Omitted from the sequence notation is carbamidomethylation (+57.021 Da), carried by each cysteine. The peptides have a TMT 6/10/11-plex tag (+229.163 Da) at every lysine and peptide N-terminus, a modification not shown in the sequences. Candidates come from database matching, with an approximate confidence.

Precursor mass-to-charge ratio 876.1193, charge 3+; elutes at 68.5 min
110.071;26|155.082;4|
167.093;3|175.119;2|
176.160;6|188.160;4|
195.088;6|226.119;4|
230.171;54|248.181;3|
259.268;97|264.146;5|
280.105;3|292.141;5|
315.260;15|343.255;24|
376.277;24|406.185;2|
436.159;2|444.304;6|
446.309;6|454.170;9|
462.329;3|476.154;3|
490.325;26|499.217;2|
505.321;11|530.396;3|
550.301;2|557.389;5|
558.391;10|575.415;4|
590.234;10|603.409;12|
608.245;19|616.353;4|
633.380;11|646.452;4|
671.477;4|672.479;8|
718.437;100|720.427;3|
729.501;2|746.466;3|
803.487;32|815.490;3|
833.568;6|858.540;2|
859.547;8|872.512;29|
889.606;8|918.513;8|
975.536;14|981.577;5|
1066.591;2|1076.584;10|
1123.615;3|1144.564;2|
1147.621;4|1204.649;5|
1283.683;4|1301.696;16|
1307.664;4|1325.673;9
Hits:
1. IFIDPGHGGSDPGATGN(deam)GLQEK | very high
Mods: deamidation on N17; Chemical formula: C109[13C]8H182N28[15N]2O38; Calculated mass: 2625.3440 Da; Intensity explained: 66%; Backbone bonds with an ion: 19 of 21; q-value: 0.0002; Protein match: Sporulation-specific N-acetylmuramoyl-L-alanine amidase (cwlC, Q06320); Residues: 4-25; Species: Bacillus subtilis; Residues the ladder does not order: H7-G8, S10-D11
Peak identities:
m/z 376.28: y1
m/z 505.32: y2
m/z 633.38: y3
m/z 746.47: y4
m/z 803.49: y5
m/z 918.51: y6
m/z 975.54: y7
m/z 1076.58: y8
m/z 1147.62: y9
m/z 1204.65: y10
m/z 1301.70: y11
m/z 343.26: b1
m/z 490.33: b2
m/z 603.41: b3
m/z 718.44: b4
m/z 815.49: b5
m/z 872.51: b6
m/z 1066.59: b8
m/z 1123.62: b9
m/z 1325.67: b11
m/z 616.35: y3-NH3
m/z 1283.68: y11-H2O
m/z 1307.66: b11-H2O
m/z 315.26: a1
m/z 462.33: a2
m/z 575.42: a3
m/z 155.08: internal-PG
m/z 167.09: internal-GH-CO
m/z 195.09: internal-GH
m/z 226.12: internal-PGA
m/z 292.14: internal-PGH
m/z 406.19: internal-PGHGG
m/z 499.22: internal-PGATGN(deam)
m/z 110.07: imm(H)
m/z 230.17: tag ion

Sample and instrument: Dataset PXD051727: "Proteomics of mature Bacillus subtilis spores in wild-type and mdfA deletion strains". The sample was obtained from Bacillus subtilis PY79. Sample conditions: strain: PY79; material: mature spores; extract: high pH reversed-phase peptide fraction; fraction: 3. Digestion: trypsin. Instrument of acquisition: Orbitrap Fusion.